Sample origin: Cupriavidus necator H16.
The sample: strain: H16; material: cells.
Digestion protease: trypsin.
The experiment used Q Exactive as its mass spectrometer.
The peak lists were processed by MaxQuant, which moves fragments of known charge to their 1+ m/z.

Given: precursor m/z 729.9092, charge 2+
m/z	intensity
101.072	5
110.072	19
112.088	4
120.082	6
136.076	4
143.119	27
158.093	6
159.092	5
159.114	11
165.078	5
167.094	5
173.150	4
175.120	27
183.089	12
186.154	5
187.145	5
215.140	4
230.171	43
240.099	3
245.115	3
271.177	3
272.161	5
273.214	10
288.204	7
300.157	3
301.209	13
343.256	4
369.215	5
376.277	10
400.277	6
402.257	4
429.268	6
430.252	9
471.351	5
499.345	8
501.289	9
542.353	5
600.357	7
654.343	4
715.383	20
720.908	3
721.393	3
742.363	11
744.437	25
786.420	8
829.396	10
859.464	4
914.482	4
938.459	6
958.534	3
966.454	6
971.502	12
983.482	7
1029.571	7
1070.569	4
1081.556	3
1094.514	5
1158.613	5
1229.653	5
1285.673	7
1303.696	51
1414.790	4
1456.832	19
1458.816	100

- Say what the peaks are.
  175.120	y(1) +R
288.204	y(2) +L
744.437	y(7)
859.464	y(8) +D
958.534	y(9) +V
1029.571	y(10) +A
1158.613	y(11) +E
301.209	b(1) +[+229.1629]-A
430.252	b(2) +E
501.289	b(3) +A
600.357	b(4) +V
715.383	b(5) +D
786.420	b(6) +A
914.482	b(7) +Q
971.502	b(8) +G
1070.569	b(9) +V
158.093	y(1)-17
271.177	y(2)-17
273.214	a(1)
402.257	a(2)
720.908	parent-18^2
721.393	parent-17^2
1458.816	parent
300.157	internal EAV
101.072	imm. Q
112.088	imm. R-17
230.171	cleaved tag

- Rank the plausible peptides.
  - [+229.1629]-AEAVDAQGVTLR: 0.99